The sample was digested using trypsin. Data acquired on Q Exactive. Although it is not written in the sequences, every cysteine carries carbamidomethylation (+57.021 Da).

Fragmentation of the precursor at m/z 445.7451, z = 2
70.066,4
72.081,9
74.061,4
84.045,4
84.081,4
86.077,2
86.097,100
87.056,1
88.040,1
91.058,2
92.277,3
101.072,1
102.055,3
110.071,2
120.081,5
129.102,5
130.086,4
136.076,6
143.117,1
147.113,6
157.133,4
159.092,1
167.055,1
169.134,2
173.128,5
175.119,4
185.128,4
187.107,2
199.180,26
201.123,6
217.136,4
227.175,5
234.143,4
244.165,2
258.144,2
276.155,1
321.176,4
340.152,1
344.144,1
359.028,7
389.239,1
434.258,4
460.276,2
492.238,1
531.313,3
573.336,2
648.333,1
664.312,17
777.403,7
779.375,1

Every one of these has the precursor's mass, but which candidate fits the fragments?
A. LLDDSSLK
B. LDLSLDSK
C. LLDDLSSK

Which one? C, LLDDLSSK.

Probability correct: 0.99
Fragment assignments: 86.097 immonium L/I, 199.180 a(2), 664.312 y(6), 777.403 y(7), 201.123 internal-LS, 147.113 y(1), 227.175 b(2), 129.102 y(1)-H2O, 173.128 internal-LS-CO, 234.143 y(2), 84.081 immonium K-NH3, 321.176 y(3), 130.086 y(1)-NH3, 434.258 y(4), 344.144 internal-LDD, 88.040 immonium D